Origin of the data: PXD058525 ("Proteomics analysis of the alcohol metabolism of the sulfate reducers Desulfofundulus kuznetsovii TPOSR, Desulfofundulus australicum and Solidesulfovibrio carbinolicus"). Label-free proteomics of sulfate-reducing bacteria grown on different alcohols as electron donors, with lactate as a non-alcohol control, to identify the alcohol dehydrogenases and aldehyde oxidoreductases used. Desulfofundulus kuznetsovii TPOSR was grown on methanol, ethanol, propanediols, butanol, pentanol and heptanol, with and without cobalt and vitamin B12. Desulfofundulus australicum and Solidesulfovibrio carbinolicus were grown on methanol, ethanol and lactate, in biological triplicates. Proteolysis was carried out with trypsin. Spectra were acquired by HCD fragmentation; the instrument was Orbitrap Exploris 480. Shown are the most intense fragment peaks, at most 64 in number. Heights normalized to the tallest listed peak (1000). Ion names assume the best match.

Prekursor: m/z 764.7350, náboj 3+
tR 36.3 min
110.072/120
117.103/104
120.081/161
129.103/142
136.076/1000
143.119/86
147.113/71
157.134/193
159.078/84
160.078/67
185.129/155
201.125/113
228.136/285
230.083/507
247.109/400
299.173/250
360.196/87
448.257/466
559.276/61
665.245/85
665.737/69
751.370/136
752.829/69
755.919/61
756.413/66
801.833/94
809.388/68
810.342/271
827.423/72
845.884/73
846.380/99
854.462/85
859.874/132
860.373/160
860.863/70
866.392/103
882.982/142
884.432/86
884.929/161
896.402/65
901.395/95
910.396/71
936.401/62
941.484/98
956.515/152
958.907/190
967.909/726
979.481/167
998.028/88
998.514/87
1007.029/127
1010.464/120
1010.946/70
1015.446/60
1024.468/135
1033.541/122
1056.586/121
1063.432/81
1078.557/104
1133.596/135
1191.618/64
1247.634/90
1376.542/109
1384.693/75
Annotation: 751.370 is y(7), 866.392 is y(8), 979.481 is y(9), 1078.557 is y(10), 1191.618 is y(11), 884.432 is y(17)++, 228.136 is b(2), 299.173 is b(3), 1007.029 is b(20)-H2O++, 110.072 is imm H, 120.081 is imm F, 884.929 is y(17)++ isotope
Shortlist:
1. VQALLDAGADFLVLDSAHGHSR | 90%
Mods: none
Elemental formula: C100H158N30O32
Theoretical neutral mass: 2291.1658 Da
Explained intensity: 18%
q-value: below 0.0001
Protein match: Inosine-5'-monophosphate dehydrogenase (guaB, A0A4P6HQZ5)
Location: 232-253
Neutral mass: 2291.183 Da
Stretches of unproven order: V1-Q2, D6-F11, S16-R22